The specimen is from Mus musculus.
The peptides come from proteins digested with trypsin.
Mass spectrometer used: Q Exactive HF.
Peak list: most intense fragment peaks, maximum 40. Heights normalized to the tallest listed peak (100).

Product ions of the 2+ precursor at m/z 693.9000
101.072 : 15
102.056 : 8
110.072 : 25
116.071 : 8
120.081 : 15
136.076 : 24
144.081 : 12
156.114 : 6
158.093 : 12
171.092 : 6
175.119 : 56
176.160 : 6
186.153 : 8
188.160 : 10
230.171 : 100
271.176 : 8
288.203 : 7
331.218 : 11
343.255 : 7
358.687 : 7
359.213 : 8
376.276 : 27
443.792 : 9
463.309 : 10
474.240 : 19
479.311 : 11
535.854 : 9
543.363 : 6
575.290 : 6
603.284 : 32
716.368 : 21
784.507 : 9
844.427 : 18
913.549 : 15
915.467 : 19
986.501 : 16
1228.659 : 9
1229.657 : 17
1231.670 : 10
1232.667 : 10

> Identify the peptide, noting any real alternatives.
(tmt)-EDELQAALLR
ID confidence: 0.90

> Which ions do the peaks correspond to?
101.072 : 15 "imm. Q"
102.056 : 8 "imm. E"
110.072 : 25 "none"
116.071 : 8 "none"
120.081 : 15 "none"
136.076 : 24 "none"
144.081 : 12 "none"
156.114 : 6 "none"
158.093 : 12 "y1-17"
171.092 : 6 "none"
175.119 : 56 "y1"
176.160 : 6 "none"
186.153 : 8 "none"
188.160 : 10 "none"
230.171 : 100 "intact tag"
271.176 : 8 "y2-17"
288.203 : 7 "y2"
331.218 : 11 "a1"
343.255 : 7 "none"
358.687 : 7 "none"
359.213 : 8 "b1"
376.276 : 27 "none"
443.792 : 9 "none"
463.309 : 10 "none"
474.240 : 19 "b2"
479.311 : 11 "none"
535.854 : 9 "none"
543.363 : 6 "y5"
575.290 : 6 "a3"
603.284 : 32 "b3"
716.368 : 21 "b4"
784.507 : 9 "y7"
844.427 : 18 "b5"
913.549 : 15 "y8"
915.467 : 19 "b6"
986.501 : 16 "b7"
1228.659 : 9 "none"
1229.657 : 17 "none"
1231.670 : 10 "none"
1232.667 : 10 "none"

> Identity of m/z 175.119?
The ion y1 gives the peak at m/z 175.119; it corresponds to the last residue (R), charge 1+.

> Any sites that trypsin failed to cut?
None present.

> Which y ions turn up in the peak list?
y1, y2, y5, y7 and y8.